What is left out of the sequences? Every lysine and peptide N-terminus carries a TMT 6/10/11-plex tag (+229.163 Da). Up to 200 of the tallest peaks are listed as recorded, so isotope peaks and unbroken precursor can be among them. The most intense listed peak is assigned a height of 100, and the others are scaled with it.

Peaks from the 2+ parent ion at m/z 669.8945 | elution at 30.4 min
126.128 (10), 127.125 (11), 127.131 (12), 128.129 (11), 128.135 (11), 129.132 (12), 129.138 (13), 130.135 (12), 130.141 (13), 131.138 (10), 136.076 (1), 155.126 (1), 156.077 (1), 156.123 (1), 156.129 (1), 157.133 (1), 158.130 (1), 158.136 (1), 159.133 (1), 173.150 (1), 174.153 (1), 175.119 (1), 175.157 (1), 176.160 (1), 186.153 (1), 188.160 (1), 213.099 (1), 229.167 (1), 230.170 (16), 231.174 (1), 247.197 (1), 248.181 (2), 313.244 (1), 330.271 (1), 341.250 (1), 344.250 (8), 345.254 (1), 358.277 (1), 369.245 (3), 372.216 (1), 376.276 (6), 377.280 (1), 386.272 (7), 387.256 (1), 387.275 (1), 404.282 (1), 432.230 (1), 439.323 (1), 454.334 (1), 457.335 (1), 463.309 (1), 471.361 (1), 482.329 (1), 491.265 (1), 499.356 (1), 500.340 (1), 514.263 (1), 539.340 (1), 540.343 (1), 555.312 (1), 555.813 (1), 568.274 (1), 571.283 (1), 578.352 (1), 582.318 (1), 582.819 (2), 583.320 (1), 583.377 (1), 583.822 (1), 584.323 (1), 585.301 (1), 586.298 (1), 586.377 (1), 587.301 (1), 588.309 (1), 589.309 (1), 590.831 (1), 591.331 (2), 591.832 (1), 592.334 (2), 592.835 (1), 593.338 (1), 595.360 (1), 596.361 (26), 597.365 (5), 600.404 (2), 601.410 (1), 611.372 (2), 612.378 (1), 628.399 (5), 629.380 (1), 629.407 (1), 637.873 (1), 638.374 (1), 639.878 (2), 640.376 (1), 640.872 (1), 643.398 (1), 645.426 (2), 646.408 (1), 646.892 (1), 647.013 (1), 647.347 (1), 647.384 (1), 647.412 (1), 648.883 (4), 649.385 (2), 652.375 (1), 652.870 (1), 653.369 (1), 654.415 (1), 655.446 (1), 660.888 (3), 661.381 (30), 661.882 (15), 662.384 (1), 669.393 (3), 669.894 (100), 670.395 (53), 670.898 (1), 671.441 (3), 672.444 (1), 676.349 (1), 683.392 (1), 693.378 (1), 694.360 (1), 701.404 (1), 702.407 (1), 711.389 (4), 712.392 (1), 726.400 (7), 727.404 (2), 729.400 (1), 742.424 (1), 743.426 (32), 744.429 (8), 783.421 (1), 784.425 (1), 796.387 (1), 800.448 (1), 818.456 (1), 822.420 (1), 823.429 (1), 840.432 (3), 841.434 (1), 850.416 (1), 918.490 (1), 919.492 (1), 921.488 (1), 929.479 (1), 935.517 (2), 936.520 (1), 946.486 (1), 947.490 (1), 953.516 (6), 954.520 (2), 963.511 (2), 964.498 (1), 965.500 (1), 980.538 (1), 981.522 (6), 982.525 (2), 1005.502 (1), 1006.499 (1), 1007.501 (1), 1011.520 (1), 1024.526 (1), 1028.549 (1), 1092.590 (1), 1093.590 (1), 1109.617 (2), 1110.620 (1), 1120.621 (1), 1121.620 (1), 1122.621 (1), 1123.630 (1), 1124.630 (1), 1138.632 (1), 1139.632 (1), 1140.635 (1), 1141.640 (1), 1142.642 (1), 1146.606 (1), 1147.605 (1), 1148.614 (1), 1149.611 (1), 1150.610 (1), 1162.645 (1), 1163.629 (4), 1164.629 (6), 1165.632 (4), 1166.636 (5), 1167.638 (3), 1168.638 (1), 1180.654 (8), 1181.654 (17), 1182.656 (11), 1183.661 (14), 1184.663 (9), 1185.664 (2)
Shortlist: {"RIEDGYK": "very high"}
Molecular formula: C54[13C]8H101N13[15N]2O17
Theoretical neutral mass: 1337.7709 Da
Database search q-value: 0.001
From protein: Syndapin, isoform C (Synd, A0A0B4KH28)
Protein's organism: Drosophila melanogaster
Observed mass: 1337.774 Da
Fragment annotation:
376.276,y1
539.340,y2
596.361,y3
711.389,y4
840.432,y5
953.516,y6
386.272,b1
499.356,b2
628.399,b3
743.426,b4
372.216,b4++
800.448,b5
963.511,b6
578.352,y3-H2O
693.378,y4-H2O
694.360,y4-NH3
822.420,y5-H2O
482.329,b2-NH3
611.372,b3-NH3
726.400,b4-NH3
783.421,b5-NH3
946.486,b6-NH3
358.277,a1
471.361,a2
600.404,a3
935.517,a6
660.888,precursor-H2O++
661.381,precursor-NH3++
669.894,precursor++
136.076,imm Y
230.170,intact tag
126.128,reporter ion
127.125,reporter ion
127.131,reporter ion
128.129,reporter ion
128.135,reporter ion
129.132,reporter ion
129.138,reporter ion
130.135,reporter ion
130.141,reporter ion
131.138,reporter ion
231.174,intact tag isotope
377.280,y1 isotope
387.275,b1 isotope
540.343,y2 isotope
597.365,y3 isotope
601.410,a3 isotope
612.378,b3-NH3 isotope
629.407,b3 isotope
661.882,precursor-NH3++ isotope
662.384,precursor-NH3++ 2nd isotope
670.395,precursor++ isotope
670.898,precursor++ 2nd isotope
712.392,y4 isotope
727.404,b4-NH3 isotope
744.429,b4 isotope
784.425,b5-NH3 isotope
823.429,y5-H2O isotope
841.434,y5 isotope
936.520,a6 isotope
947.490,b6-NH3 isotope
954.520,y6 isotope

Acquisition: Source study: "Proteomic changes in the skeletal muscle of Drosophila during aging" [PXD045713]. Material from Drosophila melanogaster was analysed. Experimental condition: run type: fraction series; strain: w1118; material: thorax (skeletal muscle), male; mixed conditions: age 1 week and 8 weeks; fraction: 15. The digest was prepared with trypsin. The instrument was Orbitrap Fusion, and the fragmentation method was HCD.